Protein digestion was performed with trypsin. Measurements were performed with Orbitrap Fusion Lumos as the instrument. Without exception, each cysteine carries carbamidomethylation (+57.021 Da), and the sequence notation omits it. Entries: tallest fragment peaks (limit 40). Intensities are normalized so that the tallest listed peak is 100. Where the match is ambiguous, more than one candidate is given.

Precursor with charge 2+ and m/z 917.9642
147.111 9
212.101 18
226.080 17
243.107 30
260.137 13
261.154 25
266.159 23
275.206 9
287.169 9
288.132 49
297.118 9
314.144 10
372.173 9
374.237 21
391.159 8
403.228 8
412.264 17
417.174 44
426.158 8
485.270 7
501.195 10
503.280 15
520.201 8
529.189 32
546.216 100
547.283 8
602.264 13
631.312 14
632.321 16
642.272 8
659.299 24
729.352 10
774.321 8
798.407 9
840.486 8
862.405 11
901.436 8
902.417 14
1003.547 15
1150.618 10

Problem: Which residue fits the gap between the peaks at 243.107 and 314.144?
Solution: With a residue mass of 71.037, alanine (A) matches the gap of 71.037.

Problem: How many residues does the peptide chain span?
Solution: Residue count: 15.

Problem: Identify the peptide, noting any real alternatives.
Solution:
#1 NQAEELFYTDLVHKK [almost certain]

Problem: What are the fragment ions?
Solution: 147.111 y1, 275.206 y2, 412.264 y3, 840.486 y7, 1003.547 y8, 1150.618 y9, 243.107 b2, 314.144 b3, 226.080 b2-NH3, 297.118 b3-NH3, 426.158 b4-NH3, 372.173 int(EEL)